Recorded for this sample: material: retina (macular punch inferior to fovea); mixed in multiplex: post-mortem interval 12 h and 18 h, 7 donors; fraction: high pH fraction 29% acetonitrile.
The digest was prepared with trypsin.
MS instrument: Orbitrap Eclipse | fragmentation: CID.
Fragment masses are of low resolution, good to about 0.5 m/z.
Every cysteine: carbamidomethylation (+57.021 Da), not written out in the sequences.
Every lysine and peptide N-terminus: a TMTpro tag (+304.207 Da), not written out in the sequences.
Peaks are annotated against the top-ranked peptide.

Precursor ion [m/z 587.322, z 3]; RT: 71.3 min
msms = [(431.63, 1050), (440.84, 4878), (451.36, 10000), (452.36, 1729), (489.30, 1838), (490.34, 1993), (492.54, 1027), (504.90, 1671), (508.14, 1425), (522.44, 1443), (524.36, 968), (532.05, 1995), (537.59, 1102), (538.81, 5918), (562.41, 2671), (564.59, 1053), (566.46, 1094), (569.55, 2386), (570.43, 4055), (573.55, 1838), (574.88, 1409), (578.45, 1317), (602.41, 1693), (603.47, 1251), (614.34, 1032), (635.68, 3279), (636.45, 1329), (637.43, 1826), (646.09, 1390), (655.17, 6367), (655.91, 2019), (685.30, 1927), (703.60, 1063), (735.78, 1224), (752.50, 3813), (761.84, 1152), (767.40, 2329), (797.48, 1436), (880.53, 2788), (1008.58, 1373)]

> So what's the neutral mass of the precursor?
With 1.00728 as the proton mass, (m/z − 1.00728) × 3 = 1758.944 Da.

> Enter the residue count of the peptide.
Residues: 9.

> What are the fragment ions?
| m/z | ion |
|---|---|
| 451.36 | y1 |
| 637.43 | y3 |
| 752.50 | y4 |
| 635.68 | y8^2 |
| 767.40 | b3 |
| 1008.58 | b5 |
| 504.90 | b5^2 |
| 655.17 | b8^2 |
| 602.41 | b2-H2O |
| 440.84 | y5^2 or b4^2 |
| 562.41 | b6^2 or y2-H2O |
| 880.53 | y5 or b4 |
| 452.36 | y1+i |

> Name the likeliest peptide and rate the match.
* WEFLQDGEK (near certain)

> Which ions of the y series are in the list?
y1, y3, y4 and y8.